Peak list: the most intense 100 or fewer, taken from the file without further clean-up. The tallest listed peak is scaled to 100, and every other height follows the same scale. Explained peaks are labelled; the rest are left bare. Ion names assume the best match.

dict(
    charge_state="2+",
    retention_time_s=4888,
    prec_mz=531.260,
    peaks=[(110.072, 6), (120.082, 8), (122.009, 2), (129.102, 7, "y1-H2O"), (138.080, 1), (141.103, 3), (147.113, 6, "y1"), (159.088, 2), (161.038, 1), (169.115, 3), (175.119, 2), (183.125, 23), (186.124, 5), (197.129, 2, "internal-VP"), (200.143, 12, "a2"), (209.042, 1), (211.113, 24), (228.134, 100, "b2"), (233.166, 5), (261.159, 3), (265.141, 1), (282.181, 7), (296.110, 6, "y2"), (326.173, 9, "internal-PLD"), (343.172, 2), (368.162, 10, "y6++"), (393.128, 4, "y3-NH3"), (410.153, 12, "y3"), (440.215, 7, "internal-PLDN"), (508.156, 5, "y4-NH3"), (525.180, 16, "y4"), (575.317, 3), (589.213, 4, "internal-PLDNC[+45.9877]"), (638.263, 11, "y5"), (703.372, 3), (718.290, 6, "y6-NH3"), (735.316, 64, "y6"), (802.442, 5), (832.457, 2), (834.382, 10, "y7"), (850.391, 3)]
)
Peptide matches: {"LNVPLDNC[+45.9877]K": "99%"}
Molecular formula: C44H76N12O14S2
Calculated mass: 1060.5045 Da
Share of listed intensity explained: 71%
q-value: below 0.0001

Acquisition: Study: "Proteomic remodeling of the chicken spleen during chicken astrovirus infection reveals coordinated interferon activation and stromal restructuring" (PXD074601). Organism: Gallus gallus. Experimental condition: strain: specific-pathogen-free White Leghorn; material: spleen; time: 4 days post-infection. Enzymatic digestion was performed using trypsin. Instrument used: Q Exactive.